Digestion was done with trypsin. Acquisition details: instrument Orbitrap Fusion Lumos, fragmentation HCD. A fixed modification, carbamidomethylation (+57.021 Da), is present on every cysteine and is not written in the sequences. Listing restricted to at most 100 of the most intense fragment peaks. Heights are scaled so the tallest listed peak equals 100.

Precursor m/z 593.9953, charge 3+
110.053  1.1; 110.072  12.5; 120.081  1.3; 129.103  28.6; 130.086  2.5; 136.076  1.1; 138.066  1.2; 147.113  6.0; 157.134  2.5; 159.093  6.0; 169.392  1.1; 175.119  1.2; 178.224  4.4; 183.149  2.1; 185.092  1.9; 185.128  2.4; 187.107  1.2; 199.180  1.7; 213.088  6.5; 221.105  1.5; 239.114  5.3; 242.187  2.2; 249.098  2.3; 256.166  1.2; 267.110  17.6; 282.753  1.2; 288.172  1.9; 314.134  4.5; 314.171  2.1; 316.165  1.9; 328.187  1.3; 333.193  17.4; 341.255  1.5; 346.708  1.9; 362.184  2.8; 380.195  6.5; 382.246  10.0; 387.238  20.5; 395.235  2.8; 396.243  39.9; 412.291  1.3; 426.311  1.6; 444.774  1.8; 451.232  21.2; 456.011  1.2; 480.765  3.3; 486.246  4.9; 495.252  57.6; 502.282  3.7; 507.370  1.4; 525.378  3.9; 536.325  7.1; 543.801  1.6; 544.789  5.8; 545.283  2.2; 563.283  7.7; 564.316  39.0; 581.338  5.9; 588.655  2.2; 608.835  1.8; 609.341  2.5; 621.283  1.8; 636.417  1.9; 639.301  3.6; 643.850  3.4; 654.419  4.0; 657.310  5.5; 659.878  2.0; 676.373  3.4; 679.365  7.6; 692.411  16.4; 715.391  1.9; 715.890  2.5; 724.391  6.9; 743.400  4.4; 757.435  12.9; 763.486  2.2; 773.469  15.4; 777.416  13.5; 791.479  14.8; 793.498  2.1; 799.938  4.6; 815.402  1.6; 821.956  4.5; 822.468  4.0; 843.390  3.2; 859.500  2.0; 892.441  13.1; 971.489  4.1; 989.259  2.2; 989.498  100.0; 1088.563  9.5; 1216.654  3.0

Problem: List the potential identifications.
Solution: HELAIKVPDTITEWK - firm, 99%

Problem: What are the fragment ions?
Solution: 989.498: y8 | 495.252: y8 2+ | 396.243: b7 2+ | 564.316: b5 | 129.103: y1-H2O | 451.232: b4 | 387.238: b7-H2O 2+ | 267.110: b2 | 333.193: y2 | 692.411: b6 | 773.469: b7-H2O | 791.479: b7 | 777.416: y6 | 892.441: y7 | 757.435: y13 2+ | 110.072: imm H | 1088.563: y9 | 563.283: y4 | 536.325: a5 | 724.391: b13 2+ | 213.088: internal PD | 380.195: b3 | 159.093: imm W | 147.113: y1 | 544.789: y9 2+ | 657.310: internal PDTITE | 239.114: a2 | 486.246: y8-H2O 2+ | 821.956: y14 2+ | 314.134: internal PDT | 971.489: y8-H2O | 502.282: b9 2+ | 676.373: y5 | 1216.654: y10 | 362.184: b3-H2O | 130.086: y1-NH3 | 609.341: b11 2+ | 715.890: b13-NH3 2+ | 157.134: internal LA-CO | 185.128: internal LA | 249.098: b2-H2O | 763.486: a7 | 242.187: internal IK | 314.171: internal ELA | 659.878: b12 2+ | 346.708: b6 2+ | 715.391: b13-H2O 2+ | 316.165: y2-NH3 | 185.092: internal PD-CO | 608.835: y10 2+ | 444.774: b8 2+ | 426.311: internal LAIK | 543.801: b10-H2O 2+ | 341.255: internal IKV | 412.291: internal AIKV

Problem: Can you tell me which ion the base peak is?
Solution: m/z 989.498 is assigned as y8, that is, the last 8 residues (PDTITEWK), charge 1+.

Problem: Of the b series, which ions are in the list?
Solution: b2, b3, b4, b5, b6, b7, b8, b9, b11, b12 and b13.

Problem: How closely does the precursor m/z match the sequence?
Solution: The theoretical m/z is 593.9928, which gives an error of +4.1 ppm.